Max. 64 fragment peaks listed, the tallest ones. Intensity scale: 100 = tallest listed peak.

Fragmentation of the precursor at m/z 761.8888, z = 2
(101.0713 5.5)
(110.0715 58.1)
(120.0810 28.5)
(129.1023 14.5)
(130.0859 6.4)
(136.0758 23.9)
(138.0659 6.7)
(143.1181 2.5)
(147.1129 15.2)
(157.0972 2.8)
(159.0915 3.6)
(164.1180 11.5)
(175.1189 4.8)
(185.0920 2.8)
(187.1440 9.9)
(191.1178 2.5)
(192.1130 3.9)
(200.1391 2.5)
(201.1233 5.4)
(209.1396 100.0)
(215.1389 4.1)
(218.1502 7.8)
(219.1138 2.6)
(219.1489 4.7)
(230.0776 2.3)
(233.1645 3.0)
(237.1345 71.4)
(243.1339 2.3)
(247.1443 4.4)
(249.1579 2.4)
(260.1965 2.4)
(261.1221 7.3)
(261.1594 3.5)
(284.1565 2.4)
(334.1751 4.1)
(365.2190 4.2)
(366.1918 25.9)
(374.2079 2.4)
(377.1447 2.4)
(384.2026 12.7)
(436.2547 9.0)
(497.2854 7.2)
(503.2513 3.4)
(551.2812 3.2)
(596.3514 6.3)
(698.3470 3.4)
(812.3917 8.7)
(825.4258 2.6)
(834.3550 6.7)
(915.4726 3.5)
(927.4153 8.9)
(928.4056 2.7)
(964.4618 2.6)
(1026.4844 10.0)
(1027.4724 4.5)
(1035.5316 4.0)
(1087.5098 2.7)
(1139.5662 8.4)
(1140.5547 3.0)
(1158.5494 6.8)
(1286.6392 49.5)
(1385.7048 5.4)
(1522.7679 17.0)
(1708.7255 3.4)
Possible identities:
1. HVFIVDNFDAFAK	99%
Formula: C73H103N17O19; Calculated mass: 1521.7616 Da; Mass error: +0.9 ppm; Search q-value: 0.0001; Source protein: Collagen alpha-1(XII) chain (col12a1a, A0AB32TBL0); Organism: Danio rerio; Measured neutral mass: 1521.763 Da; Order taken from the database: none
Assignments: 209.14 is a2, 237.13 is b2, 110.07 is Imm-H, 1286.64 is y11, 120.08 is Imm-F, 366.19 is b3-H2O, 1522.77 is precursor, 147.11 is y1, 129.10 is y1-H2O, 384.20 is b3, 1026.48 is y9, 436.25 is y4, 927.42 is y8, 812.39 is y7, 1139.57 is y10, 218.15 is y2, 497.29 is b4, 1158.55 is b10, 130.09 is y1-NH3, 596.35 is b5, 201.12 is y2-NH3, 1385.70 is y12, 219.15 is int. VF-CO, 247.14 is int. VF, 365.22 is y3, 261.16 is int. FI, 698.35 is y6, 551.28 is y5, 1140.55 is b10-H2O, 233.16 is int. FI-CO, 1087.51 is b9, 825.43 is b7, 219.11 is int. AF, 200.14 is y2-H2O, 191.12 is int. AF-CO, 377.14 is int. DNF, 230.08 is int. DN

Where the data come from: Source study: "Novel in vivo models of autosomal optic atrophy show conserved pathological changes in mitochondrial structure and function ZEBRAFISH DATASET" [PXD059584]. Sample species: Danio rerio. The sample: material: larval heads. The digestion used trypsin. Acquisition was done on Q Exactive. Fragment m/z values are singly charged equivalents where a charge could be assigned, and as recorded otherwise.